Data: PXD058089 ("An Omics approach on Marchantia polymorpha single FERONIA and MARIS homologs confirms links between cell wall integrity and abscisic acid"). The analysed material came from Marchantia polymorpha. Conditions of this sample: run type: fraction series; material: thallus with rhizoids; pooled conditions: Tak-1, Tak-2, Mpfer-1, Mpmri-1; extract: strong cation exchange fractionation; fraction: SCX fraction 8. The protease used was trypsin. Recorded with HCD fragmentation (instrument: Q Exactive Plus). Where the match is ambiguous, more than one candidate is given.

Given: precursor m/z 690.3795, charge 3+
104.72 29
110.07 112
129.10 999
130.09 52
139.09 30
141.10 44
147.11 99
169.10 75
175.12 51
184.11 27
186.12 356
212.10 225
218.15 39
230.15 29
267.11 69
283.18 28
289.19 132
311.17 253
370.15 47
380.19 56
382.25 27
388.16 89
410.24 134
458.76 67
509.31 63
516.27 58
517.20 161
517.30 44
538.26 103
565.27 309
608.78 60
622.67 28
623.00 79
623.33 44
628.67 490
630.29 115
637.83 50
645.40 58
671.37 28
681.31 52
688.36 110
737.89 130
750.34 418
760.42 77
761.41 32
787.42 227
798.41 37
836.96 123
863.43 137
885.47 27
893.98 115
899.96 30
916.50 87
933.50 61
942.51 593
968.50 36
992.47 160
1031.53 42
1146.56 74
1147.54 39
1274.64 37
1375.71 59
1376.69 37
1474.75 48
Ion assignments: y1 at 147.11, y2 at 218.15, y3 at 289.19, y5 at 517.30, y6 at 645.40, y7 at 760.42, y9 at 916.50, y9 2+ at 458.76, y10 at 1031.53, y10 2+ at 516.27, y11 at 1146.56, y12 at 1274.64, y12 2+ at 637.83, y13 at 1375.71, y13 2+ at 688.36, y14 2+ at 737.89, y15 2+ at 787.42, y16 2+ at 836.96, y17 2+ at 893.98, y18 2+ at 942.51, y18 3+ at 628.67, y19 3+ at 671.37, b2 at 186.12, b3 at 283.18, y1-H2O at 129.10, y1-NH3 at 130.09, y11-NH3 2+ at 565.27, y17-NH3 2+ at 885.47, y18-H2O 2+ at 933.50, b2-NH3 at 169.10, b4-NH3 at 380.19, internal-PN-CO at 184.11, internal-PN at 212.10, internal-TK at 230.15, internal-PNV at 311.17, internal-PNVV at 410.24, internal-PNVVV at 509.31
Interpretation: GKPNVVVTKDDGVDKLDAAK
Match confidence: very strong, 99%
Other possibilities: none in contention
Calculated mass: 2068.1164 Da | Matched intensity: 72% | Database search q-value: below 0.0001
Probably mixed in: YSHEIPDAYER (2+, m/z 690.32): y1 at 175.12, b3 at 388.16, b4 at 517.20, y4 at 538.26, b5 at 630.29, y6 at 750.34, y7 at 863.43, y8 at 992.47